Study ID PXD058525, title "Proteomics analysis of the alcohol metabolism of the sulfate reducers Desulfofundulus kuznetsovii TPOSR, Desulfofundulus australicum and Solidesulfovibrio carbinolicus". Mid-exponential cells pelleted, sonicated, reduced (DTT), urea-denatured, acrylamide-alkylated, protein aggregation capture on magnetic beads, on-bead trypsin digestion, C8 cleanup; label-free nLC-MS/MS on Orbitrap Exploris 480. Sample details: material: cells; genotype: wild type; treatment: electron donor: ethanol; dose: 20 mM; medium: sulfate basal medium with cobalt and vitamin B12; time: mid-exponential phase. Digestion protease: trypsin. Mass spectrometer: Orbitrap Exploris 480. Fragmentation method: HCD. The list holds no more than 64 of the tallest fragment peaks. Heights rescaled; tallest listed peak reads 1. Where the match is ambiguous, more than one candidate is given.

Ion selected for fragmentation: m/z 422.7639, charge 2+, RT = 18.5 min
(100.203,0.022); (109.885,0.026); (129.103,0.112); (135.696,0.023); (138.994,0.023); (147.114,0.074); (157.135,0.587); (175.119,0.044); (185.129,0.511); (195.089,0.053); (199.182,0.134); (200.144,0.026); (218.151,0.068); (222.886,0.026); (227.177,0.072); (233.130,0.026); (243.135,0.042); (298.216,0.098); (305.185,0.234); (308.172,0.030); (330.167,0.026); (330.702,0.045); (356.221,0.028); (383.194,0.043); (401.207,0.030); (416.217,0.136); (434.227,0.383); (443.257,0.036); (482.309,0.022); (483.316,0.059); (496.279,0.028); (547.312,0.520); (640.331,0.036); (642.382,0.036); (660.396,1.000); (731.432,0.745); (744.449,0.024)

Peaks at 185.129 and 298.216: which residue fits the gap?
gap=113.087; residue=leucine or isoleucine (L/I); residue mass=113.084

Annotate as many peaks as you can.
y1 +K: 147.114
y2 +A: 218.151
y3 +S: 305.185
y4 +E: 434.227
y5 +I: 547.312
y6 +L: 660.396
y6(2+): 330.702
y7 +A: 731.432
b2 +LA: 185.129
b3 +L: 298.216
y1-H2O: 129.103
y4-H2O: 416.217
y6-H2O: 642.382
a2: 157.135
int. LI-CO: 199.182
int. LI: 227.177
int. IE: 243.135
int. IES: 330.167
int. LIE: 356.221
int. IESA: 401.207

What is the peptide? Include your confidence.
LALIESAK (0.99)

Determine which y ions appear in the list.
y1, y2, y3, y4, y5, y6 and y7.